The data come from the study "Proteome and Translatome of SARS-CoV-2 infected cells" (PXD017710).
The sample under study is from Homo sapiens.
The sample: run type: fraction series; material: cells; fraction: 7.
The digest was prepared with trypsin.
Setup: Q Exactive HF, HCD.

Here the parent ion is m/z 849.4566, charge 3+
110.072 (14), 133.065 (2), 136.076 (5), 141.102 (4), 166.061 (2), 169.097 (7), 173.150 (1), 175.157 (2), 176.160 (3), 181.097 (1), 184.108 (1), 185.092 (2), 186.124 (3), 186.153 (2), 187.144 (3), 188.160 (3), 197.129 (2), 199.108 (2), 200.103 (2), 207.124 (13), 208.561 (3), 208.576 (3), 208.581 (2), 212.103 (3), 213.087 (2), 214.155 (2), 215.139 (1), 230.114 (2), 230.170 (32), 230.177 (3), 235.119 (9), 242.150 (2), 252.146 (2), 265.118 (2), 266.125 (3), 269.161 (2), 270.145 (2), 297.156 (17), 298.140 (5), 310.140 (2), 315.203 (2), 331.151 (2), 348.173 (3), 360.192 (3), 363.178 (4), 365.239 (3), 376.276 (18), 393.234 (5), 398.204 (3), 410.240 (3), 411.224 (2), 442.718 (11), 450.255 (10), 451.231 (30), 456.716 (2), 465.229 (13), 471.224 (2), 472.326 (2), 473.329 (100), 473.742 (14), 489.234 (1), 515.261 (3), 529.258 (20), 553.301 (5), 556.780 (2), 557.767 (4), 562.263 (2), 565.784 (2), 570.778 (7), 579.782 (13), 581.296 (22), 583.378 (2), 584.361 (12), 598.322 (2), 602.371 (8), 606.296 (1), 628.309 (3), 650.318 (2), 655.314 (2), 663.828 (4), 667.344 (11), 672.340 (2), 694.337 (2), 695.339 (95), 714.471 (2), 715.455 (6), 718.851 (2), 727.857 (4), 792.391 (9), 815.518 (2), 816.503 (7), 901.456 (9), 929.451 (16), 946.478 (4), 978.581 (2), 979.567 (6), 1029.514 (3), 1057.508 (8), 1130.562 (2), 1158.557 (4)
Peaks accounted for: H immonium at 110.07; Y immonium at 136.08; PA-28 internal at 141.10; PA internal at 169.10; TP-18 internal at 181.10; NP-28 internal at 184.11; TL-28 internal at 187.14; TL-18 internal at 197.13; TP internal at 199.11; AQ internal at 200.10; PH-28 internal at 207.12; NP internal at 212.10; QL-28 internal at 214.16; TL internal at 215.14; QT internal at 230.11; cleaved tag at 230.17; PH internal at 235.12; QL internal at 242.15; YT internal at 265.12; HQ internal at 266.13; TPA internal at 270.15; PAQ internal at 297.16; PHQ internal at 363.18; a1 at 365.24; y1 at 376.28; b1 at 393.23; QTPA internal at 398.20; PAQL internal at 410.24; b2 at 450.26; b6-17^2 at 456.72; b6^2 at 465.23; y2 at 473.33; b7^2 at 529.26; a3 at 553.30; b8-18^2 at 570.78; b8^2 at 579.78; b3 at 581.30; y3-18 at 584.36; y3 at 602.37; b9^2 at 628.31; b10-17^2 at 655.31; b10^2 at 663.83; a4 at 667.34; b4 at 695.34; y4 at 715.46; b11-18^2 at 718.85; b11^2 at 727.86; b5 at 792.39; y5 at 816.50; a6 at 901.46; b6 at 929.45; y6 at 979.57; a7 at 1029.51; b7 at 1057.51; a8 at 1130.56; b8 at 1158.56
Ranking:
* [TMT6plex]-YGMNPHQTPAQLYTLQ[Deamidated]PK[TMT6plex] | 98%
Calculated monoisotopic mass: 2545.3405 Da | Precursor mass error: +2.9 ppm | Matched intensity: 79% | Bond coverage: 17 of 17 | Species: Homo sapiens